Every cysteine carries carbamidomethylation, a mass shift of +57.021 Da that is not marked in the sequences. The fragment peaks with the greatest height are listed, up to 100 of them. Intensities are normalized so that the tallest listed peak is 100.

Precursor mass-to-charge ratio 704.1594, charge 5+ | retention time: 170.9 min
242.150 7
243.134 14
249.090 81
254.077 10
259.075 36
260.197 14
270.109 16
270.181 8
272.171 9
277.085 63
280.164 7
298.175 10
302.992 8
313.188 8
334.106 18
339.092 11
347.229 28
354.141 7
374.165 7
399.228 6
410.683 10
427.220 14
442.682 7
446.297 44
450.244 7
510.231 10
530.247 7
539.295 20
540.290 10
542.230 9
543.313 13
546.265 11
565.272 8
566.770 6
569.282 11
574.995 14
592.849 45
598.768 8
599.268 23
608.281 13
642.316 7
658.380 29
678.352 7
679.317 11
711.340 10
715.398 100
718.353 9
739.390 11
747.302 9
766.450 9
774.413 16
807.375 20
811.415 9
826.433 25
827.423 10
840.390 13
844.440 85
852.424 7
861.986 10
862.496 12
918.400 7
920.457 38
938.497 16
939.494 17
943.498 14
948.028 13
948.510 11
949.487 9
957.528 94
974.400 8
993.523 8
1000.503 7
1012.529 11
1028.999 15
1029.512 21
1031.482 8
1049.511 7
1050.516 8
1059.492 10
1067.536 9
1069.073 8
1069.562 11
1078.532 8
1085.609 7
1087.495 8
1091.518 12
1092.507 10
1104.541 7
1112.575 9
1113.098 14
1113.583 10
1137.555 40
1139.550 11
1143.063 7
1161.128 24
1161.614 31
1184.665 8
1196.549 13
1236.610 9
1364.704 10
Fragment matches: y2 +LK 260.197, y3 +S 347.229, y4 +V 446.297, y6 +PD 658.380, y7 +G 715.398, y8 +E 844.440, y9 +L 957.528, y10 +K 1085.609, y10^2 543.313, y11^2 +V 592.849, y16^2 861.986, y16^3 574.995, y18^2 +GD 948.028, y19^2 +E 1012.529, y20^2 +L 1069.073, y21^2 +S 1112.575, y22^2 +P 1161.128, y22^3 774.413, b2 +M[Oxidation]E 277.085, b3 +G 334.106, b8 747.302, b9^2 +H 442.682, b11^2 +AQ 542.230, b12 +L 1196.549, b12^2 598.768, b17^2 840.390, y8-18 826.433, y8-17 827.423, y18-17^2 939.494, b2-18 259.075, b3-64 270.109, a2 249.090, int QL 242.150, int LE 243.134, int LPS-18 280.164, int LPS 298.175, int AQL 313.188, int PSLE 427.220, int HAQL 450.244, int PSLEGD 599.268
Match: M[Oxidation]EGGGAEVHAQLPSLEGDLRGPDVKLEGPDVSLK
Certainty: very high
Mods: oxidation on M1
Chemical formula: C150H246N42O53S
Calculated mass: 3515.7566 Da
Precursor error: +1.1 ppm
Intensity explained: 59%
Bonds covered: 21 of 33
From protein: Neuroblast differentiation-associated protein AHNAK (AHNAK, Q09666)
Position in protein: 5248-5281
Protein's organism: Homo sapiens

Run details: Sample source (organism): Homo sapiens. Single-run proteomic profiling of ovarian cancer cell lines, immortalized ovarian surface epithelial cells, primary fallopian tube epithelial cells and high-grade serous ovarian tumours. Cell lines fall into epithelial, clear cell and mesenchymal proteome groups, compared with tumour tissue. Conditions of this sample: material: cell line; strain: COV318. Digestion of the proteins employed trypsin. Acquired with HCD fragmentation.